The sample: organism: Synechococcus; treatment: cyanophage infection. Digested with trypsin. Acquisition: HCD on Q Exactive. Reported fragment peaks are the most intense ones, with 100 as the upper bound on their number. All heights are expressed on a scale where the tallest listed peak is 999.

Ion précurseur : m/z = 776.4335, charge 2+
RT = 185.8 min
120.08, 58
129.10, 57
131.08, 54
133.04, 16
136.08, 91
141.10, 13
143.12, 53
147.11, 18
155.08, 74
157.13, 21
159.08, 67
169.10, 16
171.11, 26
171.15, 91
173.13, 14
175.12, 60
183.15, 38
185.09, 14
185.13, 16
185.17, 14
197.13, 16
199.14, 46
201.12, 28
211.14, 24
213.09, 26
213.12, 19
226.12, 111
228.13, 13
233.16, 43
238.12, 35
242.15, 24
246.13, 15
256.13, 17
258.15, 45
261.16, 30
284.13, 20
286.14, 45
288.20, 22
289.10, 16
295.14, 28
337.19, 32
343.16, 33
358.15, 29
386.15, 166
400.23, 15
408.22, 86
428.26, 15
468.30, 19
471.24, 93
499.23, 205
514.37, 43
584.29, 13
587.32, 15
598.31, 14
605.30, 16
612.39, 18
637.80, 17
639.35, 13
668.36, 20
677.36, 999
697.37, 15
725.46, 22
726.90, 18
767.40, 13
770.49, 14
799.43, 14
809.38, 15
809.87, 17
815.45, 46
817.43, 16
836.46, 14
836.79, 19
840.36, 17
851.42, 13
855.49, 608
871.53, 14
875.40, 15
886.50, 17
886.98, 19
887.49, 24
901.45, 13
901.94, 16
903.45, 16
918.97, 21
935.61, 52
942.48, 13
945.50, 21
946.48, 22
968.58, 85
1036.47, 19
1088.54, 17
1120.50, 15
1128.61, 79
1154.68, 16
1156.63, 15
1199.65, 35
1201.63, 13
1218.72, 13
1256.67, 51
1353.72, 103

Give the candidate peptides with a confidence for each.
VVPGAC[Carbamidomethyl]IPEDLILR, probability 0.99

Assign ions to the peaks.
C(cam) immonium	133.04
internal-PG	155.08
a_2	171.15
y_1	175.12
internal-IP-CO	183.15
internal-VP	197.13
b_2	199.14
internal-IP	211.14
internal-PGA	226.12
y_2	288.20
internal-GAC[Carbamidomethyl]	289.10
internal-PGAC[Carbamidomethyl]	386.15
internal-PGAC[Carbamidomethyl]I	499.23
y_4	514.37
b_6	584.29
y_12-H2O²⁺	668.36
y_12²⁺	677.36
b_7	697.37
y_13²⁺	726.90
y_7	855.49
y_8	968.58
y_9	1128.61
y_10	1199.65
y_11	1256.67
y_12	1353.72

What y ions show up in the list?
y1, y2, y4, y7, y8, y9, y10, y11, y12 and y13.

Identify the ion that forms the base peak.
That's y_12²⁺ at m/z 677.36, in other words the last 12 residues (PGACIPEDLILR), charge 2+.